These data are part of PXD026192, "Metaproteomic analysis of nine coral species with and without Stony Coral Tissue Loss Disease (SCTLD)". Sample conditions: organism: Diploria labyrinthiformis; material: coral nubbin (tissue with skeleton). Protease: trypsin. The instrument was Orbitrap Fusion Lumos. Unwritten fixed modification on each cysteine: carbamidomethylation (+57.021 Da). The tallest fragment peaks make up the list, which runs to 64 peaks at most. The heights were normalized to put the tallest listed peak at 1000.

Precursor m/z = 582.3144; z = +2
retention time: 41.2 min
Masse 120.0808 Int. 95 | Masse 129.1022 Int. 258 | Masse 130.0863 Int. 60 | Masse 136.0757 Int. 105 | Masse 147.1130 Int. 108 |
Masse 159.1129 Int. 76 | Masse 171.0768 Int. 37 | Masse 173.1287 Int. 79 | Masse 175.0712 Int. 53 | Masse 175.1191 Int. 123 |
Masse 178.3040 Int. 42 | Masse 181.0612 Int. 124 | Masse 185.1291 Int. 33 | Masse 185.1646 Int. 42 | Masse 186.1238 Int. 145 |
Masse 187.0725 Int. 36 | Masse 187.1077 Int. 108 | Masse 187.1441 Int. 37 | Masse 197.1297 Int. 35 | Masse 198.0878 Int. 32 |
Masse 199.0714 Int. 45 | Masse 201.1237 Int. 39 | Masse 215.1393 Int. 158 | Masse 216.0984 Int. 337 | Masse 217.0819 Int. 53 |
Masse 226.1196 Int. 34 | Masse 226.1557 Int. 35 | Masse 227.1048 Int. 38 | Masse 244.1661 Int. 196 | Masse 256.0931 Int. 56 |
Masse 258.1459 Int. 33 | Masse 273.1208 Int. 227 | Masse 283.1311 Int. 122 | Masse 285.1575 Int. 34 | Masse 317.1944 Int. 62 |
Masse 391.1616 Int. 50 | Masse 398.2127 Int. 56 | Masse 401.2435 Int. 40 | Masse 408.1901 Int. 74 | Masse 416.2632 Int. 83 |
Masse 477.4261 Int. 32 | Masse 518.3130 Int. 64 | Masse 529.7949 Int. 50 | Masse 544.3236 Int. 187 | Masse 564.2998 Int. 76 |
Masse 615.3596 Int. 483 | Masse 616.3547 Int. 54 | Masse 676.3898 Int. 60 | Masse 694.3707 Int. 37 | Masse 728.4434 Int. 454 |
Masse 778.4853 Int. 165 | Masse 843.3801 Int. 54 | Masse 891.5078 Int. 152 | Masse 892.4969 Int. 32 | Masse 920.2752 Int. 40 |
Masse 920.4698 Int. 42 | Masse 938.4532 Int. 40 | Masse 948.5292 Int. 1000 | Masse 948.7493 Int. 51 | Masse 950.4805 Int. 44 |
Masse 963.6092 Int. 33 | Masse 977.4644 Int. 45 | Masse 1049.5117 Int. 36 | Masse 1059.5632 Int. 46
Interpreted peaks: 175.1191 -> y1, 317.1944 -> y3, 416.2632 -> y4, 544.3236 -> y5, 615.3596 -> y6, 728.4434 -> y7, 891.5078 -> y8, 948.5292 -> y9, 216.0984 -> b2, 273.1208 -> b3, 1059.5632 -> y10-NH3, 198.0878 -> b2-H2O, 199.0714 -> b2-NH3, 256.0931 -> b3-NH3, 185.1291 -> internal-LA, 136.0757 -> Y immonium
Assignment: SQGYLAQVAAR [0.50] or SQGYIAQVAAR [0.50]
Mass alone cannot separate the I and L versions.